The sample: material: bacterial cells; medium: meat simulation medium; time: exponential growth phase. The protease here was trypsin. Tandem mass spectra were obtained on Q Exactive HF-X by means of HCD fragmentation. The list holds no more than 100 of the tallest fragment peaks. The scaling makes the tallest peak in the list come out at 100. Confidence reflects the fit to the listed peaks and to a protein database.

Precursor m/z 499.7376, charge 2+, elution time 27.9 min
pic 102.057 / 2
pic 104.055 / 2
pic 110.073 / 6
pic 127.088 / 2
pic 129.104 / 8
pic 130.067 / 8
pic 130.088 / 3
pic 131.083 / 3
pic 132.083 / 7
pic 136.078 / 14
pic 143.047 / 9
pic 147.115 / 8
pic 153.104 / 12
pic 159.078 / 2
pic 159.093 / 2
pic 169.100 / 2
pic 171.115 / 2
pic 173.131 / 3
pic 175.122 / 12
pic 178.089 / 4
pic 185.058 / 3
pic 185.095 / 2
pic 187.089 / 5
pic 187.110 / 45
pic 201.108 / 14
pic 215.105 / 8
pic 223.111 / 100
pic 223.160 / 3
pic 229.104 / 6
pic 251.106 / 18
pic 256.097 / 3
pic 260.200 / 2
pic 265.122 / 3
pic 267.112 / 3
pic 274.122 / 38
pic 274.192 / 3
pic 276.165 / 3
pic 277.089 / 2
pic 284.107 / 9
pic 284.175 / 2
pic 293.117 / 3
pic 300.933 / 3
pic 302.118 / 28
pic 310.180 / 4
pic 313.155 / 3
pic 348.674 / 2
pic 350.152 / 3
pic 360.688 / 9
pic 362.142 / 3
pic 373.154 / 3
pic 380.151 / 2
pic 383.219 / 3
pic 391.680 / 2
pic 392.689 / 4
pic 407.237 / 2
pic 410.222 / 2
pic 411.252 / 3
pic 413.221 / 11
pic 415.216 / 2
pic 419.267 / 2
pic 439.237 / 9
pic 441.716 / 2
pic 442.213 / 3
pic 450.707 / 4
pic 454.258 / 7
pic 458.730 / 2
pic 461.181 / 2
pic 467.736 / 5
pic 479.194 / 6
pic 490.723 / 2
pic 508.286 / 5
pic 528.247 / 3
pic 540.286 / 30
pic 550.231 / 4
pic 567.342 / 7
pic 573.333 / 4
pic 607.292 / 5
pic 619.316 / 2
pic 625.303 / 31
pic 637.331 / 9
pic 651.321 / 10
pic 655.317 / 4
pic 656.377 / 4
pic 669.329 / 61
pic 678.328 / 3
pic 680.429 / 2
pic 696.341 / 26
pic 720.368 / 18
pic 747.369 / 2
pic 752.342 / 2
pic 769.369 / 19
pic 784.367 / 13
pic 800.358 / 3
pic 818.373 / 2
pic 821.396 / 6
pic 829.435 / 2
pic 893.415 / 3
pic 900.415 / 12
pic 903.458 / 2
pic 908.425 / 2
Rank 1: DVM(+15.99)ETM(+15.99)IK
Estimated confidence: probable
Also possible: none
Modifications: oxidation on M3 and oxidation on M6 | Molecular formula: C40H71N9O16S2 | Monoisotopic mass: 997.4460 Da | Mass error: +14.6 ppm | Backbone bonds with an ion: 6 of 7 | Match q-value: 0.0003 | Protein: Glycerol kinase (glpK, A0AAW8RBP6) | Location: 390-397 | Protein's organism: Carnobacterium divergens | Observed mass: 997.461 Da | Residues whose order the peaks leave open: D1-V2
Labelled peaks: 187.11 a2 | 720.37 y6-CH4SO | 784.37 y6 | 637.33 y5 | 360.69 y6-CH4SO^2 | 129.10 y1-H2O | 147.12 y1 | 215.11 b2 | 508.29 y4 | 467.74 precursor-CH4SO^2 | 573.33 y5-CH4SO | 392.69 y6^2 | 130.09 y1-NH3 | 362.14 b3 | 619.32 y5-H2O | 102.06 imm. E | 407.24 y3 | 260.20 y2 | 104.06 imm. M
Likely co-fragmented peptide: DWAPDHEK, 2+, precursor 499.23. Ions: 302.12 b2 | 373.15 b3 | 413.22 y3 | 528.25 y4 | 625.30 y5 | 696.34 y6